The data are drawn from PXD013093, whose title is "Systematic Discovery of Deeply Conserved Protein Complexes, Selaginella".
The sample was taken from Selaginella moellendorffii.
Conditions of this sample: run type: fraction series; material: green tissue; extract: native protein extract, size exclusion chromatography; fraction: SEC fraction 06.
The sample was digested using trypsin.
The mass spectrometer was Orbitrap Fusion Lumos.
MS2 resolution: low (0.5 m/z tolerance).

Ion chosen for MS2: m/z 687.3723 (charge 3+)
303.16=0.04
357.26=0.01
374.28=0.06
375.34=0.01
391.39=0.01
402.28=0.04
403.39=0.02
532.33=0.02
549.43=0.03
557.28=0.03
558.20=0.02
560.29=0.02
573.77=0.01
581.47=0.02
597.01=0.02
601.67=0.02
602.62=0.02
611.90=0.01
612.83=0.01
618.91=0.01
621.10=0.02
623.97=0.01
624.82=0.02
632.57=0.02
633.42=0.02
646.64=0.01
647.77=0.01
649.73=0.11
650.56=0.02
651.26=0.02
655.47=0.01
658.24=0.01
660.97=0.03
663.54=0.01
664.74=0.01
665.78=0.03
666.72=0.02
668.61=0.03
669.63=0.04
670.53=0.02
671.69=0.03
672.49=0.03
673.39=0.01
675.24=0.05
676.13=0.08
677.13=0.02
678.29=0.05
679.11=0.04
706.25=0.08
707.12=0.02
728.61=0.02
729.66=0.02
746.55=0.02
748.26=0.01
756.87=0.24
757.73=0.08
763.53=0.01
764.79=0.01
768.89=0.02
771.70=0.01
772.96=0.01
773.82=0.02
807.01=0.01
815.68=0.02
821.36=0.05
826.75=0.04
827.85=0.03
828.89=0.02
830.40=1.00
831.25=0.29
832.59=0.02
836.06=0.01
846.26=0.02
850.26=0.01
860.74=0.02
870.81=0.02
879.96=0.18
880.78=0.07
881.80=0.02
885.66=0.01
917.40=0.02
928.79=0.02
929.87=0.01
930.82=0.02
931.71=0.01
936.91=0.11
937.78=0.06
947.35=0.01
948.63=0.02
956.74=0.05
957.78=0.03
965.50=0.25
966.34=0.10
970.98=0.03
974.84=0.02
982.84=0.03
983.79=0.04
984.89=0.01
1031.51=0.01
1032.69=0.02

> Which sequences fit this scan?
1. MGNVFTIGQGTKPWVSLPK: 0.99

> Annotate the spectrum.
y7	826.75
y12 2+	649.73
y14 2+	756.87
y15 2+	830.40
y16 2+	879.96
y17 2+	936.91
y18 2+	965.50
b3	303.16
b4	402.28
b5	549.43
b5-NH3	532.33
y7 iso1	827.85

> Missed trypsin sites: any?
None.

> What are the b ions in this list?
b3, b4 and b5.

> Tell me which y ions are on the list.
y7, y12, y14, y15, y16, y17 and y18.